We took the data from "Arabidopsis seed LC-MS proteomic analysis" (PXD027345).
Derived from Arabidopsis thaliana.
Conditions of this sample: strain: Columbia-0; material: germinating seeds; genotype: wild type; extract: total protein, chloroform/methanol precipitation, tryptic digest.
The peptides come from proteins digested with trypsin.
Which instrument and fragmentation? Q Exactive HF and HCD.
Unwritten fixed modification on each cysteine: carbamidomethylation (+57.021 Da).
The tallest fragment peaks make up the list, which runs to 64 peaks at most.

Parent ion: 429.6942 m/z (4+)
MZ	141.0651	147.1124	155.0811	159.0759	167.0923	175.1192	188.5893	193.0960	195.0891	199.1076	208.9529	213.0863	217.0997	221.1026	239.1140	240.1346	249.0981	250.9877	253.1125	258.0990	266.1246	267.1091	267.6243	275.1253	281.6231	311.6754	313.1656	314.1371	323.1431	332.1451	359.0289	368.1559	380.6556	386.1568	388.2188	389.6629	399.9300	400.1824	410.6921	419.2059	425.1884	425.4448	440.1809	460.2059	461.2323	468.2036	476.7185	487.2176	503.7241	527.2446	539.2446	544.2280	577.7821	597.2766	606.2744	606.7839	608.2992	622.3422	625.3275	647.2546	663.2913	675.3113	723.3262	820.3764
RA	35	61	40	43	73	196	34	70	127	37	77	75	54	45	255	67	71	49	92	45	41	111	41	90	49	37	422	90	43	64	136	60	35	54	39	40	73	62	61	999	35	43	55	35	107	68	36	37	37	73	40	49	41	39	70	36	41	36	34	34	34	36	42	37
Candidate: THEHGTTDPDYMRR, 99%
Modifications: none
Elemental formula: C70H106N24O25S
Precursor mass error: -0.3 ppm
Matched intensity: 69%
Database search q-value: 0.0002
Peaks accounted for: y(6)++ at 419.2059; y(4)++ at 313.1656; b(2)+ at 239.1140; y(1)+ at 175.1192; internal-HG at 195.0891; internal-HE at 267.1091; b(4)++ at 253.1125; internal-TDP at 314.1371; internal-DP at 213.0863; y(8)++ at 527.2446; internal-HG-CO at 167.0923; internal-HE-H2O at 249.0981; y(10)++ at 606.2744; y(7)-NH3++ at 468.2036; b(6)++ at 332.1451; y(6)-NH3++ at 410.6921; b(3)+ at 368.1559; b(8)++ at 440.1809; b(5)-H2O+ at 544.2280; b(5)++ at 281.6231; b(2)-H2O+ at 221.1026; internal-GT at 159.0759; precursor-NH3++++ at 425.4448; b(6)-H2O++ at 323.1431; y(5)-NH3+ at 723.3262; y(4)-NH3+ at 608.2992; y(10)-H2O++ at 597.2766; y(6)-NH3+ at 820.3764; y(7)++ at 476.7185; internal-GT-H2O at 141.0651; precursor-H2O++++ at 425.1884; b(6)+ at 663.2913; y(4)+ at 625.3275